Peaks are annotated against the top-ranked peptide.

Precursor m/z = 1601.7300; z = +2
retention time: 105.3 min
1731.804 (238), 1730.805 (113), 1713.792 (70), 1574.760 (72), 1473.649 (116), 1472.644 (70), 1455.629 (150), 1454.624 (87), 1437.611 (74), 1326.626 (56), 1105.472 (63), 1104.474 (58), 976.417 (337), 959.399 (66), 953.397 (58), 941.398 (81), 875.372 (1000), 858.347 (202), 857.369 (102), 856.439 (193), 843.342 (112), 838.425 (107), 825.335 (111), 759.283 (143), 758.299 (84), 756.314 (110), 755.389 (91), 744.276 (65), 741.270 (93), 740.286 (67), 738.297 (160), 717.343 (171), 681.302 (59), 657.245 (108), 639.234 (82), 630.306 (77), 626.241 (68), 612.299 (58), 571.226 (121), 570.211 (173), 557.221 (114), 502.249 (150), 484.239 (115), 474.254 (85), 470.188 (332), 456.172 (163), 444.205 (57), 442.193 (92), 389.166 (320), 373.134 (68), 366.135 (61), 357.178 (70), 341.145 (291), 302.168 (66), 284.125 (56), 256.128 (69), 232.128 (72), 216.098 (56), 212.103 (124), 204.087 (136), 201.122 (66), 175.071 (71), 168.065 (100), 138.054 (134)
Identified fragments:
- y2 +NV, 232.128
- y8, 875.372
- y9 +T, 976.417
- y10 +Q, 1104.474
- y16, 1730.805
- b2 +SS, 175.071
- b4 +VD, 389.166
- b5 +I, 502.249
- b6 +Q, 630.306
- b7 +S, 717.343
- b15, 1472.644
- y8-H2O, 857.369
- y8-NH3, 858.347
- y9-NH3, 959.399
- y16-NH3, 1713.792
- b3-H2O, 256.128
- b5-H2O, 484.239
- b6-H2O, 612.299
- b15-H2O, 1454.624
- b15-NH3, 1455.629
- a5, 474.254
- int(LS), 201.122
- int(PN), 212.103
- int(QS), 216.098
- int(PEG), 284.125
- int(PNE), 341.145
- int(DIQ), 357.178
- int(NEE), 373.134
- int(QSPE), 442.193
- int(DIQS), 444.205
- int(PEGGD), 456.172
- int(PNEE), 470.188
- int(PNEES), 557.221
- int(PEGGDN), 570.211
- y10 iso1, 1105.472
- b15 iso1, 1473.649
Potential peptides:
- SSVDIQSPEGGDNSVPLSSIEQTPNEESSNV (fairly confident, 90%)
Mass error: +0.7 ppm; Explained intensity: 65%; Bonds covered: 10 of 30; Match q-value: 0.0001; Organism: Mus musculus; Neutral mass: 3201.445 Da; Order not shown by the fragments: V3-D4, P8-V15, P16-E21, P24-S29, N30-V31

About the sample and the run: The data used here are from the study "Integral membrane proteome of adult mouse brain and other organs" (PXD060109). The sample material stems from Mus musculus. Sample conditions: genotype: wild type; material: spleen; extract: integral membrane fraction (carbonate-extracted); time: adult. The digestion used trypsin.